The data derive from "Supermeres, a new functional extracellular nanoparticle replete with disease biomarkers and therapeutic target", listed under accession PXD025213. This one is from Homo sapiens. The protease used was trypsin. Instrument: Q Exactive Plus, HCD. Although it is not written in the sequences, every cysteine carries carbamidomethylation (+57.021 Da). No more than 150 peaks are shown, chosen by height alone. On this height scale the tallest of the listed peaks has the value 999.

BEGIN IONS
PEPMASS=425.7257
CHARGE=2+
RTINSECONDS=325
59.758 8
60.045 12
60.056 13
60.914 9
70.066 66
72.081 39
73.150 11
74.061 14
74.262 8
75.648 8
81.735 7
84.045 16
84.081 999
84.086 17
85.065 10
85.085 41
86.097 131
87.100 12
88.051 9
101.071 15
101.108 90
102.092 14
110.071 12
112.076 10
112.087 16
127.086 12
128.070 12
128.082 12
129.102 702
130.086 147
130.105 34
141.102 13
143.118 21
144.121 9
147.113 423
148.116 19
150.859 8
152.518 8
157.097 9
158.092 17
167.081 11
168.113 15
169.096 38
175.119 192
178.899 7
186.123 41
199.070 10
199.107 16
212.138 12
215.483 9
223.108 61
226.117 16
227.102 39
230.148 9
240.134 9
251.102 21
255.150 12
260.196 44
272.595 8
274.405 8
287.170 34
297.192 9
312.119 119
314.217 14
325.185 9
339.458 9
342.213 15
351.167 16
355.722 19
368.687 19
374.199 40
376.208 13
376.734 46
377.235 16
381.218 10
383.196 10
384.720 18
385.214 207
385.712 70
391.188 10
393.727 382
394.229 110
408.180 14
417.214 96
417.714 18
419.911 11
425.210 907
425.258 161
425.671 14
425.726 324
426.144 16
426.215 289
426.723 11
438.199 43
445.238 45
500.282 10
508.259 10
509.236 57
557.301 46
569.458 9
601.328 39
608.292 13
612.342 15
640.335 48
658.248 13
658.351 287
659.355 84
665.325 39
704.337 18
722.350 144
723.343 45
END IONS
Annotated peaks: y1 +K 147.113, y3 +GM[+15.9949] 351.167, y4 +S 438.199, y5 +A 509.236, y7 +GV 665.325, y8 +G 722.350, b2 +KG 186.123, b4 +GV 342.213, b6 +AS 500.282, b7 +G 557.301, b8 +M[+15.9949] 704.337, y1-H2O 129.102, y1-NH3 130.086, y2-CH4SO 230.148, y3-CH4SO 287.170, y4-CH4SO 374.199, y5-CH4SO 445.238, y7-CH4SO 601.328, y8-CH4SO 658.351, b2-H2O 168.113, b2-NH3 169.096, b3-NH3 226.117, b4-NH3 325.185, b8-CH4SO 640.335, a1 101.108, a4 314.217, p-CH4SO^2 393.727, p-NH3^2 417.214, p^2 425.726, Imm-S 60.045, Imm-V 72.081, Imm-K-NH3 84.081, Imm-K-NH3 isotope 85.085, y1-H2O isotope 130.105, y1 isotope 148.116, p-CH4SO^2 isotope 394.229, p-NH3^2 isotope 417.714, y8-CH4SO isotope 659.355
Plausible peptides:
1. KGGVASGM[+15.9949]K (99%)
Modified residues: oxidation on M8; Molecular formula: C34H63N11O12S; Theoretical neutral mass: 849.4378 Da; Precursor mass error: -1.2 ppm; Backbone bonds with an ion: 7 of 8; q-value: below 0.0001; From protein: Villin-1 (VIL1, P09327); Taxon: Homo sapiens; Neutral mass: 849.437 Da; Stretches of unproven order: G3-V4